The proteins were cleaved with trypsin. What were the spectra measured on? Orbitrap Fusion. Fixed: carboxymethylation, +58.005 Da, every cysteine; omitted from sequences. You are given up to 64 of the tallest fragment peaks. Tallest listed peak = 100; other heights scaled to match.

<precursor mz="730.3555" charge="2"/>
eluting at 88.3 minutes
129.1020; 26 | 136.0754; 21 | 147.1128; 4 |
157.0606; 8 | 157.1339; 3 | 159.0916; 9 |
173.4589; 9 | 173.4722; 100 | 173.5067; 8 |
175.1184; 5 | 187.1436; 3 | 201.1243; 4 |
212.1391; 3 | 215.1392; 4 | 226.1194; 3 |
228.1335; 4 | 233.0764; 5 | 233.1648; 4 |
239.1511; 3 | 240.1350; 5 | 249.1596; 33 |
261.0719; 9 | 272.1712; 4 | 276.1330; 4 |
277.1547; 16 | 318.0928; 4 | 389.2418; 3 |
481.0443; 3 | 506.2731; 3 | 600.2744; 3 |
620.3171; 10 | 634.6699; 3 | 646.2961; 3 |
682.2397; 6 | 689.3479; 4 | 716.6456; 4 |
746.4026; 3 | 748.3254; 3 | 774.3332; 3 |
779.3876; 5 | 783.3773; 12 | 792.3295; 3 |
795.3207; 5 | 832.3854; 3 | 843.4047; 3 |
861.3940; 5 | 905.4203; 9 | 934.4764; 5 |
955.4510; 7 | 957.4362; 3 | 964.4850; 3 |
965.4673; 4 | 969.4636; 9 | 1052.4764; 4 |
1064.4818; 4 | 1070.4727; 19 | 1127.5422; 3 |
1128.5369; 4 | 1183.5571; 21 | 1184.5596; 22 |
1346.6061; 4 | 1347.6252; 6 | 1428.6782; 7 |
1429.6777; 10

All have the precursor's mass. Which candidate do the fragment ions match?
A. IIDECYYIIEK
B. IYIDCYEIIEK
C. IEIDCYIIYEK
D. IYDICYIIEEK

B.

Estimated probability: 99%
Fragment annotation:
249.1596 a2
129.1020 y1-H2O
1184.5596 b9
136.0754 imm(Y)
1183.5571 y9
1070.4727 y8
277.1547 b2
955.4510 y7
1052.4764 y8-H2O
1346.6061 y10
147.1128 y1
389.2418 y3